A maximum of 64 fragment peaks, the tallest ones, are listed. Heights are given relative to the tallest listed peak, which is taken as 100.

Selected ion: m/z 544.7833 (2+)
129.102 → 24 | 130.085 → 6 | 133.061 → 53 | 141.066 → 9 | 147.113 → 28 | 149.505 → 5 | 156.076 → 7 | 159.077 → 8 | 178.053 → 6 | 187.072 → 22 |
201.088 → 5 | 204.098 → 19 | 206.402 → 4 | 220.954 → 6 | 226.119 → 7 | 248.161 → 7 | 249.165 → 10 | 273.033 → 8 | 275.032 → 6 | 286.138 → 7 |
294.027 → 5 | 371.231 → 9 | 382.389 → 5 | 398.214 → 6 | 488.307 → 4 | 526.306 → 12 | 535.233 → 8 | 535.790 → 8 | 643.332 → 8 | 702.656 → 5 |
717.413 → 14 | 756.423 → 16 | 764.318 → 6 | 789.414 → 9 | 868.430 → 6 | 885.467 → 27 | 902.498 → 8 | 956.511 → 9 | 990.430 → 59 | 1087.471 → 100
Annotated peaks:
y1 +N 133.061
y2 +A 204.098
b3 +KLE 371.231
b6 +NTG 643.332
b7 +I 756.423
b8 +E 885.467
b9 +A 956.511
y2-17 187.072
b8-17 868.430
Top hit: KLENTGIEAN
Conf.: high
Alternative assignments: -
PTMs: none; Molecular formula: C45H77N13O18; Calculated monoisotopic mass: 1087.5510 Da; Backbone bonds with an ion: 5 of 9; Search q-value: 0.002; From protein: Protein SCAF11 (SCAF11, Q99590); Protein positions: 494-503; Peptide ends: one end was not made by the enzyme

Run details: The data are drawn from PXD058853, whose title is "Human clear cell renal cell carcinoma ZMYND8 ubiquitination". Organism of origin: Homo sapiens. Experimental condition: strain: HEK293T; material: cell lysate immunoprecipitate; genotype: overexpression of tagged ZMYND8, ubiquitin and SPOP. The sample was digested using trypsin. Which instrument? LTQ Orbitrap Elite. Where isotope peaks gave a fragment's charge, it was converted to its singly charged m/z.